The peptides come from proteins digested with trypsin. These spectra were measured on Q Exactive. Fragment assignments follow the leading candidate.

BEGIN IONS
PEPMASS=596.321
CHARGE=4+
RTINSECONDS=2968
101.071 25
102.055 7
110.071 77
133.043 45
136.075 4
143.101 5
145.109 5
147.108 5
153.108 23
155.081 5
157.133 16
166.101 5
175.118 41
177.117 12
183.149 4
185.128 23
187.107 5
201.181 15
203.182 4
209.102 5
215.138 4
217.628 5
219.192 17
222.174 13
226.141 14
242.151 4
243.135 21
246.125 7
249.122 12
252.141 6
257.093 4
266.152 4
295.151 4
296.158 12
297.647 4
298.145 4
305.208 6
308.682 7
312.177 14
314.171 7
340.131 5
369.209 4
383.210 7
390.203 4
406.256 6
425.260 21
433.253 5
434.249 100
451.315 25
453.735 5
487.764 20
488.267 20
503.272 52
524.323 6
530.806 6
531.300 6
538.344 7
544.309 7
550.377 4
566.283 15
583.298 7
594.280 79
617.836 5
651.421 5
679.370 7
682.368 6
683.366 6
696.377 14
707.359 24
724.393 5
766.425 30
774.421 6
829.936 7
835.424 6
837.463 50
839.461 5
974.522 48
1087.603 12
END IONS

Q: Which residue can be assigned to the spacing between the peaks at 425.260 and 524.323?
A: A gap of 99.063 fits valine (V), residue mass 99.068.

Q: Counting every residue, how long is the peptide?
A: 17 residues long.

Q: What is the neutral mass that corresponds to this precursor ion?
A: 2381.255 Da, from (m/z − 1.00728) × 4.

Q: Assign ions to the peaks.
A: 175.118 is y1 +R; 312.177 is y2 +H; 425.260 is y3 +I; 524.323 is y4 +V; 766.425 is y6 +NQ; 837.463 is y7 +A; 974.522 is y8 +H; 487.764 is y8(2+); 1087.603 is y9 +L; 544.309 is y9(2+); 617.836 is y10(2+) +F; 682.368 is y11(2+) +E; 774.421 is y13(2+) +AL; 434.249 is b1 +[iTRAQ8plex]-E; 594.280 is b2 +C[Carbamidomethyl]; 707.359 is b3 +L; 835.424 is b4 +Q; 295.151 is y2-NH3; 829.936 is y14-NH3(2+); 406.256 is a1; 566.283 is a2; 679.370 is a3; 157.133 is int AL-CO; 185.128 is int AL; 209.102 is int HA; 215.138 is int LE-CO; 243.135 is int LE; 296.158 is int ALE-H2O; 314.171 is int ALE; 390.203 is int LEF; 101.071 is Imm-Q; 102.055 is Imm-E; 110.071 is Imm-H; 133.043 is Imm-C(cam); 305.208 is whole tag; 488.267 is y8(2+) iso1

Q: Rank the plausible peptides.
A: [iTRAQ8plex]-EC[Carbamidomethyl]LQALEFLHANQVIHR (confidence 0.99)

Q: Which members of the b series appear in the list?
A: b1, b2, b3 and b4.

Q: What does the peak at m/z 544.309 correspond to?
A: At m/z 544.309: y9(2+), corresponding to the last 9 residues (LHANQVIHR), charge 2+.